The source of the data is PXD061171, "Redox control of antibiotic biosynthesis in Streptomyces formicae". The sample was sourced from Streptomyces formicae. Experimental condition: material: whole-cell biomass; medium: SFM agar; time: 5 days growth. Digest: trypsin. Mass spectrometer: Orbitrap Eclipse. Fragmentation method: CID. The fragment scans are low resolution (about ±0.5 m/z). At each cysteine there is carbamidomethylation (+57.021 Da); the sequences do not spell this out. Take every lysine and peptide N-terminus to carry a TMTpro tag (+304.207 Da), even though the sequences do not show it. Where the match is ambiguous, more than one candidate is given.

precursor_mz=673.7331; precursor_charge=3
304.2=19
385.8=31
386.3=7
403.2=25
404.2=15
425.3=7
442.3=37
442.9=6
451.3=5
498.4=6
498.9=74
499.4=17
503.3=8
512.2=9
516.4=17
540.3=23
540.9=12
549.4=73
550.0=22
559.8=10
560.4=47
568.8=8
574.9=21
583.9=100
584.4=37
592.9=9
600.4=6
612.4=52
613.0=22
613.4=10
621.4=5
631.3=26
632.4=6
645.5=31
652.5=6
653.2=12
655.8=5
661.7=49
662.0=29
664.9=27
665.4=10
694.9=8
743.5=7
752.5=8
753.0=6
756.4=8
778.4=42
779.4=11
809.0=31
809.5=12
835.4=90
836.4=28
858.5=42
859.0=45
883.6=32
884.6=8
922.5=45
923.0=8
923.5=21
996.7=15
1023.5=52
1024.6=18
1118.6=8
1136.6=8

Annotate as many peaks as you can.
304.2 (y2+); 403.2 (y3+); 512.2 (y9++); 516.4 (y4+); 549.4 (b8++); 559.8 (y10-H2O++); 560.4 (b3+); 568.8 (y10++); 583.9 (b9-H2O++); 592.9 (b9++); 612.4 (b10-H2O++); 621.4 (b10++); 631.3 (y5+); 632.4 (y5+ isotope); 664.9 (y12-H2O++); 694.9 (b11++); 743.5 (b12-H2O++); 778.4 (y6+); 779.4 (y6+ isotope); 809.5 (b13++); 835.4 (y7+); 836.4 (y7+ isotope); 859.0 (b14++); 883.6 (b6+); 884.6 (b6+ isotope); 922.5 (y8+); 923.0 (b15++); 996.7 (b7+); 1023.5 (y9+); 1024.6 (y9+ isotope); 1118.6 (y10-H2O+); 1136.6 (y10+)

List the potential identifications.
VVGLPLLTSGFDLVER (prob. 99%)

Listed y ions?
y2, y3, y4, y5, y6, y7, y8, y9 and y10.